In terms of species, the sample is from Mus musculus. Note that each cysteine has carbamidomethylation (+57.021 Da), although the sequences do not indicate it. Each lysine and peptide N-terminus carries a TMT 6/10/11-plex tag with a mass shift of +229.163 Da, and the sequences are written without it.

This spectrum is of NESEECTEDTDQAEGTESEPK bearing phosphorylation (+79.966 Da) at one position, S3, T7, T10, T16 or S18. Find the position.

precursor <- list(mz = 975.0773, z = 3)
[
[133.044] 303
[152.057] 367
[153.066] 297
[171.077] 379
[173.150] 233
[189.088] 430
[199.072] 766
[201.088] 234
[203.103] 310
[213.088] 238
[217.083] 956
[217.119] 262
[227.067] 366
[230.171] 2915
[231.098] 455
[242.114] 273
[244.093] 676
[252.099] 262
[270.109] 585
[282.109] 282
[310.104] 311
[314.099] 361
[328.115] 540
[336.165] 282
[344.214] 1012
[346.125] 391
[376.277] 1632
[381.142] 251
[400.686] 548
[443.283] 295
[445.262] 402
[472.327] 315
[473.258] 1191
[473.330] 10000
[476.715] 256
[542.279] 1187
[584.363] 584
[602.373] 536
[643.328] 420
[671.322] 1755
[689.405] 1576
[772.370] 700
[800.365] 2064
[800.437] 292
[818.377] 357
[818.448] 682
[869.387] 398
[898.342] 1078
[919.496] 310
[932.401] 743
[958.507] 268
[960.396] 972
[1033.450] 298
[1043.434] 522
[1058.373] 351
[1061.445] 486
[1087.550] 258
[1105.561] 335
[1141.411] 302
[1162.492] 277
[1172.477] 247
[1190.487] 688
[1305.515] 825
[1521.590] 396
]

S3 is the site: NES(ph)EECTEDTDQAEGTESEPK. Agreement with b5 at 898.342 and b6 at 1058.373 is found for S3 but not for T7. Fits S3, not T10: b5 at 898.342 and b6 at 1058.373. b5 at 898.342, b6 at 1058.373 and y8 at 1105.561 can be matched with the modification on S3, but not with it on T16.

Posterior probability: 99%
Identified fragments: 133.044 Imm-C(cam) | 189.088 int DT-CO | 199.072 int DT-H2O | 201.088 int AE | 203.103 int TE-CO | 213.088 int TE-H2O | 217.083 int DT | 230.171 whole tag | 231.098 int TE | 244.093 int DQ | 328.115 int TED-H2O | 344.214 b1 | 346.125 int TED | 376.277 y1 | 445.262 a2 | 473.258 b2 | 473.330 y2 | 542.279 b3-H3PO4 | 584.363 y3-H2O | 602.373 y3 | 671.322 b4-H3PO4 | 689.405 y4 | 800.365 b5-H3PO4 | 800.437 y5-H2O | 818.377 y13++ | 818.448 y5 | 898.342 b5 | 919.496 y6 | 958.507 y7-H2O | 960.396 b6-H3PO4 | 1058.373 b6 | 1061.445 b7-H3PO4 | 1087.550 y8-H2O | 1105.561 y8 | 1141.411 b7-H2O | 1190.487 b8-H3PO4 | 1305.515 b9-H3PO4 | 1521.590 b11-H3PO4